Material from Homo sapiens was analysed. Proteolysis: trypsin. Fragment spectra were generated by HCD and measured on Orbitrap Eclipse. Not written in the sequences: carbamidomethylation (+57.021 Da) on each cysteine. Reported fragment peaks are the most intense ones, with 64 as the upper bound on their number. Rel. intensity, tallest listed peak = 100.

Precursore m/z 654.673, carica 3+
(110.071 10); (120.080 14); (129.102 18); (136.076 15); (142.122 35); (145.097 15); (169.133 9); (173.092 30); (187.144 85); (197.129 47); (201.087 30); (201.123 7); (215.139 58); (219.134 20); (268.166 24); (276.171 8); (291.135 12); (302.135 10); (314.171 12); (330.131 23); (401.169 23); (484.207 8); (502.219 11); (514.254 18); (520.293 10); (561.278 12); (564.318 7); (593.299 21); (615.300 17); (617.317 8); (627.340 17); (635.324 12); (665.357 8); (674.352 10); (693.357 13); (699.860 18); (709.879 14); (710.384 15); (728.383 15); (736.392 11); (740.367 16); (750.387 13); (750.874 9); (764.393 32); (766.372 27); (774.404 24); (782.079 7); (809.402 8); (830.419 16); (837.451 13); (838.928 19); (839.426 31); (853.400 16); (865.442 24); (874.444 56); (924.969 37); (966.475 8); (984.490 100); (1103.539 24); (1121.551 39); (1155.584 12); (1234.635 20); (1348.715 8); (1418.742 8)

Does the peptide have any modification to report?
Negative.

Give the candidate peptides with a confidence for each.
- ITAEEALLHPFFKDMSL	secure

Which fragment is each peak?
110.071 imm(H); 120.080 imm(F); 145.097 internal TA-28; 173.092 internal TA; 187.144 a2; 197.129 b2-18; 201.087 internal AE; 201.123 y2-18; 215.139 b2; 219.134 y2; 268.166 b3-18; 276.171 internal FK; 302.135 internal TAE; 314.171 internal EAL; 330.131 internal AEE; 401.169 internal AEEA; 520.293 internal PFFK; 561.278 y9^2; 593.299 y5; 615.300 b6; 635.324 internal PFFKD; 665.357 y11-18^2; 709.879 y12^2; 710.384 b7-18; 728.383 b7; 740.367 y6; 774.404 y13^2; 830.419 y14-17^2; 838.928 y14^2; 839.426 y14^2 isotope; 865.442 y15-18^2; 874.444 y15^2; 924.969 y16^2; 966.475 y8-18; 984.490 y8; 1103.539 y9-18; 1121.551 y9; 1234.635 y10; 1418.742 y12